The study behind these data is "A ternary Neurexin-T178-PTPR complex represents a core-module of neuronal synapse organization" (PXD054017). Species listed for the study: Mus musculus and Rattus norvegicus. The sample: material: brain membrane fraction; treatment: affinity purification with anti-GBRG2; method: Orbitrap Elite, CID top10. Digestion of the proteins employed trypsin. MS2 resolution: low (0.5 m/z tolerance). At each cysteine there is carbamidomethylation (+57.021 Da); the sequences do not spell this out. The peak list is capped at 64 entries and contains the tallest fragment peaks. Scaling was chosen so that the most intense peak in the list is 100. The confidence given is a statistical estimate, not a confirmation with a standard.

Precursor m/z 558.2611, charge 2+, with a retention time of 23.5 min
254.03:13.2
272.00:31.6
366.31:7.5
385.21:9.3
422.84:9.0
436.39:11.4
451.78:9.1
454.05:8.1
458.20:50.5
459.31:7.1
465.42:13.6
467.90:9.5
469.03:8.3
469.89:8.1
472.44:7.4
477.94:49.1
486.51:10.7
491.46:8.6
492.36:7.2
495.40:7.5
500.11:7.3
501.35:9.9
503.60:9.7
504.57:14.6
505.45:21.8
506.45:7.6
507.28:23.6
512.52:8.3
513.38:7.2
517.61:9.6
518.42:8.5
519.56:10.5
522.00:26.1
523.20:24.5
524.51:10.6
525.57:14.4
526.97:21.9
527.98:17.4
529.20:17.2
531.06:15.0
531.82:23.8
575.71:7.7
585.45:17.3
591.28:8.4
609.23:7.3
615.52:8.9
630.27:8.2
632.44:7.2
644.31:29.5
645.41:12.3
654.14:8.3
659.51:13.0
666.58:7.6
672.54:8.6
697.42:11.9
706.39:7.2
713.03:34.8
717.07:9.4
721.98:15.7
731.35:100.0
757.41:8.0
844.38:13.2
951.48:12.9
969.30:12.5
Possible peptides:
#1 [Formyl]-DQISHCTVK (likely, 80%)
Annotated peaks: 254.03 is b2-H2O, 272.00 is b2, 366.31 is y6 2+, 385.21 is b3, 422.84 is y7 2+, 477.94 is y8-H2O 2+, 507.28 is y4, 591.28 is b5-H2O, 609.23 is b5, 644.31 is y5, 645.41 is y5 isotope, 731.35 is y6, 844.38 is y7, 969.30 is b8